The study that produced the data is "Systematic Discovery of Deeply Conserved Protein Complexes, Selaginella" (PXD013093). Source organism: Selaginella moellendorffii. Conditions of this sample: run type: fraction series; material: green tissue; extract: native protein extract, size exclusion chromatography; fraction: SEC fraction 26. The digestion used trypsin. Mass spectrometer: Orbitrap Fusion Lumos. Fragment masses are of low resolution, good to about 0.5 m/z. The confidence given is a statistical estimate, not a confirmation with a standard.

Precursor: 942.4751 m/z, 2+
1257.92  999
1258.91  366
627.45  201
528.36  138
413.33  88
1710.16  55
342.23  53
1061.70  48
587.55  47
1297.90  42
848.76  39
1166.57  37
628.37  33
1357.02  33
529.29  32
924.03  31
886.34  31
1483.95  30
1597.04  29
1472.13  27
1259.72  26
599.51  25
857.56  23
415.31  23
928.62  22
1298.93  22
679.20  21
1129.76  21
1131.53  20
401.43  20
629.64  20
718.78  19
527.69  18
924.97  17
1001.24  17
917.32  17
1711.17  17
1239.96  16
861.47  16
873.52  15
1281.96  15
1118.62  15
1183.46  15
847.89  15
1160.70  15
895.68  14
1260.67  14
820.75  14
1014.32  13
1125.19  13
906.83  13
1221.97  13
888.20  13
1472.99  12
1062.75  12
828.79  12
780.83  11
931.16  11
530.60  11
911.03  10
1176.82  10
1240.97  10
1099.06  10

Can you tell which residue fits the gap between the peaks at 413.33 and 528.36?
The residue matching the gap of 115.03 is aspartate (D), residue mass 115.03.

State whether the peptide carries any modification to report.
Yes, it carries acetylation on the N-terminus.

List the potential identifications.
(ac)-ADLADVPVDDLMGELLR (near certain)

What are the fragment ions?
342.23 [b3], 401.43 [y3], 413.33 [b4], 528.36 [b5], 529.29 [b5 13C], 587.55 [y5], 599.51 [a6], 627.45 [b6], 628.37 [b6 13C], 679.20 [y12^2], 886.34 [y16^2], 928.62 [y8-H2O], 1061.70 [y9], 1062.75 [y9 13C], 1166.57 [b11], 1257.92 [y11], 1258.91 [y11 13C], 1297.90 [b12], 1298.93 [b12 13C], 1357.02 [y12], 1472.13 [y13], 1472.99 [y13 13C], 1483.95 [b14], 1597.04 [b15], 1710.16 [b16], 1711.17 [b16 13C]

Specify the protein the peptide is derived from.
adenylate kinase (SELMODRAFT_271708, D8SM91), residues 2 to 18; the same sequence is also encoded elsewhere (other genes: 1).

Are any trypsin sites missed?
No site was missed.

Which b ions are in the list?
b3, b4, b5, b6, b11, b12, b14, b15 and b16.

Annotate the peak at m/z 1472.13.
The ion y13 gives the peak at m/z 1472.13; it corresponds to the last 13 residues (DVPVDDLMGELLR), charge 1+.